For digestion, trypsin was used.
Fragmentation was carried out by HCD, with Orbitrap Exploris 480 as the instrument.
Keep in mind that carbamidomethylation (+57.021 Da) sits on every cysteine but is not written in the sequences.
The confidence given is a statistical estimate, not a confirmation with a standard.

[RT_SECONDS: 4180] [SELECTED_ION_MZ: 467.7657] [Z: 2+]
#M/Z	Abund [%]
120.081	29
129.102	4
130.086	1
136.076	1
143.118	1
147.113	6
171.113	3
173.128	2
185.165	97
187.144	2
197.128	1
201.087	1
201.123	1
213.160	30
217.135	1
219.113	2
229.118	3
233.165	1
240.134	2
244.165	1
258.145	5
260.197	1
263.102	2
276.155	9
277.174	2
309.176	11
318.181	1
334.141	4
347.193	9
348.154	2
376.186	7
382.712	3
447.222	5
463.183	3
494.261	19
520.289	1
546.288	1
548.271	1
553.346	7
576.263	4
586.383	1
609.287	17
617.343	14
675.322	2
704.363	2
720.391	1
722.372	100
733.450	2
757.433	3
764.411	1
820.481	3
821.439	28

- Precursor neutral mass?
  Mass (neutral) 933.517 Da, computed as (m/z − 1.00728) × 2.

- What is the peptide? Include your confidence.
  LVLDFAEK
Reliability: 0.99

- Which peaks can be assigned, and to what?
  {"722.372": "y6", "185.165": "a2", "213.160": "b2", "120.081": "imm(F)", "821.439": "y7", "494.261": "y4", "609.287": "y5", "276.155": "y2", "347.193": "y3", "376.186": "internal LDF", "147.113": "y1", "447.222": "internal LDFA", "258.145": "y2-H2O", "129.102": "y1-H2O", "334.141": "internal DFA", "229.118": "internal LD", "463.183": "internal DFAE", "219.113": "internal FA", "704.363": "y6-H2O", "263.102": "internal DF", "348.154": "internal FAE", "201.123": "internal LD-CO", "201.087": "internal AE", "130.086": "y1-NH3"}
Probable co-eluting peptide: IGFPVM(+15.99)VR/2 at m/z 467.76, with b2 171.113, b3 318.181, y4 520.289, y5 617.343, y6 764.411